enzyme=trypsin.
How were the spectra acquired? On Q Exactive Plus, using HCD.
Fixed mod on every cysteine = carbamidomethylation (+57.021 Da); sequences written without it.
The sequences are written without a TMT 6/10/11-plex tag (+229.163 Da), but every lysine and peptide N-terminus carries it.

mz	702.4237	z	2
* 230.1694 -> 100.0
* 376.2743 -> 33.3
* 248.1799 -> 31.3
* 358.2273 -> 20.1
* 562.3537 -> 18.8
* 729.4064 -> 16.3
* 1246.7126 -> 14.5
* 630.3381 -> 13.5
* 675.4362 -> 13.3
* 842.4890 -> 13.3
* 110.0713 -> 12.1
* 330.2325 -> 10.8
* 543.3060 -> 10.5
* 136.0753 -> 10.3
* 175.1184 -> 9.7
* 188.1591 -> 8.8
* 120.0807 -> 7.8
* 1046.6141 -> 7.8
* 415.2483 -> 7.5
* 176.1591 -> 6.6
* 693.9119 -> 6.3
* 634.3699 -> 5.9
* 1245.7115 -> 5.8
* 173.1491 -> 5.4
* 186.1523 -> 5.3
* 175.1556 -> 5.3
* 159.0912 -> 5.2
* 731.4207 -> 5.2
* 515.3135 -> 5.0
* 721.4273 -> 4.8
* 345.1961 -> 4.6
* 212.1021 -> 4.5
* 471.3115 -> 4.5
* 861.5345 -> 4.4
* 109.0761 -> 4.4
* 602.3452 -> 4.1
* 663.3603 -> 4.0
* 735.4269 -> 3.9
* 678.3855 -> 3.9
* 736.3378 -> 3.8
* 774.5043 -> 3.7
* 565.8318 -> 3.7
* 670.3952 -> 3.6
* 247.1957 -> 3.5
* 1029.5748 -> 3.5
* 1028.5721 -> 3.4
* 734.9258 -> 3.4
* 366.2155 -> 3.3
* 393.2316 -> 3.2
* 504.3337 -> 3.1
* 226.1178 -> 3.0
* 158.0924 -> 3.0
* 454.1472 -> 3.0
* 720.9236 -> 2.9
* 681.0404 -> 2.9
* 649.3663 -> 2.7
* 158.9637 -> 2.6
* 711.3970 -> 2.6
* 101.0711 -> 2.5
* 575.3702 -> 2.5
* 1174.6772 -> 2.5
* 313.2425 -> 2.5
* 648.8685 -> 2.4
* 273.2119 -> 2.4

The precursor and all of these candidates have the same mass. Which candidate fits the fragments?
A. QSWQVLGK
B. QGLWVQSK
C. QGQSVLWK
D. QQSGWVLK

QGQSVLWK (C). Counting the matched b and y ions gives 4 for A, 5 for B, 13 for C and 6 for D.

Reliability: very high, 99%
Assigned peaks:
imm(Q)	101.0711
imm(W)	159.0912
whole tag	230.1694
a1	330.2325
b1	358.2273
y1	376.2743
b2	415.2483
a3	515.3135
b3	543.3060
y2	562.3537
a4	602.3452
b4	630.3381
y3	675.4362
precursor-NH3 2+	693.9119
b5-H2O	711.3970
b5	729.4064
y4	774.5043
b6	842.4890
y5	861.5345
b7	1028.5721
b7 isotope	1029.5748
y7	1046.6141